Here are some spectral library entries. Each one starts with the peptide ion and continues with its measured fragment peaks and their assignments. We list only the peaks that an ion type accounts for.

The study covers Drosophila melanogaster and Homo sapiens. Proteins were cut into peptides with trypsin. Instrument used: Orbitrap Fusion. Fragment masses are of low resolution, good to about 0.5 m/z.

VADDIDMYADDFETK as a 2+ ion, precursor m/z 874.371
120.06 <41> (immonium F)
129.05 <94> (y1-H2O)
136.06 <40> (immonium Y)
143.09 <62> (a2)
147.08 <38> (y1)
171.05 <70> (b2)
248.17 <37> (y2)
286.08 <41> (b3)
377.09 <29> (y3)
401.11 <78> (b4)
514.19 <32> (b5)
524.18 <58> (y4)
551.23 <25> (y9-H2O^2+)
629.17 <31> (b6)
639.17 <43> (y5)
754.29 <54> (y6)
825.26 <81> (y7)
826.24 <42> (y7 isotope)
988.34 <100> (y8)
989.37 <54> (y8 isotope)
1119.36 <56> (y9)
1120.39 <34> (y9 isotope)
1234.41 <65> (y10)
1235.41 <28> (y10 isotope)
Estimated confidence: 99%

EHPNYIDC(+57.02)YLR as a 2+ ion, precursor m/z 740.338
136.11 <39> (immonium Y)
175.14 <16> (y1)
239.05 <17> (a2)
249.12 <73> (b2-H2O)
267.10 <91> (b2)
270.15 <10> (y2-H2O)
607.22 <39> (y9^2+)
611.19 <26> (y4)
726.22 <15> (y5)
731.47 <30> (prec-H2O^2+)
839.39 <17> (y6)
851.26 <13> (b7-H2O)
1002.38 <18> (y7)
1012.32 <10> (b8-NH3)
1116.38 <13> (y8)
1213.46 <100> (y9)
1214.45 <52> (y9 isotope)
Estimated confidence: 99%